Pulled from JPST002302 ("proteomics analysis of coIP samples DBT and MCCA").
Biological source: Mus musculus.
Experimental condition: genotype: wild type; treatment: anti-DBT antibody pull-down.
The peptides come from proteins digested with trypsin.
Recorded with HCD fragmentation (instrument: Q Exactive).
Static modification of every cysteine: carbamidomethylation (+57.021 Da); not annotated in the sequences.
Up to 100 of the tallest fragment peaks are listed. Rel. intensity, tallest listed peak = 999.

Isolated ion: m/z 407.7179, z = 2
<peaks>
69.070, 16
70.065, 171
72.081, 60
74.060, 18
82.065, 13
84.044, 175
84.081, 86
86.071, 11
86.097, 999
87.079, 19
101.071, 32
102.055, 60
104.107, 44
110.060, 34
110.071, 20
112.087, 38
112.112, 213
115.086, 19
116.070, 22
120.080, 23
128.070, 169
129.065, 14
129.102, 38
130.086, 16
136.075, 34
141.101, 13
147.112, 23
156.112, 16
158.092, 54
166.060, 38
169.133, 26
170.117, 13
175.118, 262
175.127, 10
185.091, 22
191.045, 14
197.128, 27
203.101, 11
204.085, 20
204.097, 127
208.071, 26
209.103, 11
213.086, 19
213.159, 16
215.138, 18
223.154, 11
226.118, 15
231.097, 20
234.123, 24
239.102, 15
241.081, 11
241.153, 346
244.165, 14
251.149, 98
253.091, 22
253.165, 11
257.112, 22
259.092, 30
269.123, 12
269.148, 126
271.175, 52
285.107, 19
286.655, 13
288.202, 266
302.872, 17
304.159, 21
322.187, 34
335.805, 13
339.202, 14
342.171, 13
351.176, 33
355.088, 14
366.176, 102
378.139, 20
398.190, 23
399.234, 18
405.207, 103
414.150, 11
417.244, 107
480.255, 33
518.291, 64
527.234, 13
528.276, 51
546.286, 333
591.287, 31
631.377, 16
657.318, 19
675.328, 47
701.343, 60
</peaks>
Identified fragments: 84.04 is E-H2O immonium, 84.08 is K-NH3 immonium, 86.10 is L/I immonium, 101.07 is Q immonium, 102.06 is E immonium, 112.11 is a_1, 129.10 is y_1-H2O, 130.09 is y_1-NH3, 147.11 is y_1, 231.10 is internal EE-CO, 241.08 is internal EE-H2O, 241.15 is a_2, 259.09 is internal EE, 269.15 is b_2, 271.18 is y_3-H2O, 398.19 is b_3, 399.23 is y_4-H2O, 417.24 is y_4, 528.28 is y_5-H2O, 546.29 is y_5, 657.32 is y_6-H2O, 675.33 is y_6
Sequence: [+26.0157]-IEEQAAK
Certainty: 0.85
Close rivals: none
Bond coverage: 4 of 6 | Precursor neutral mass: 813.421 Da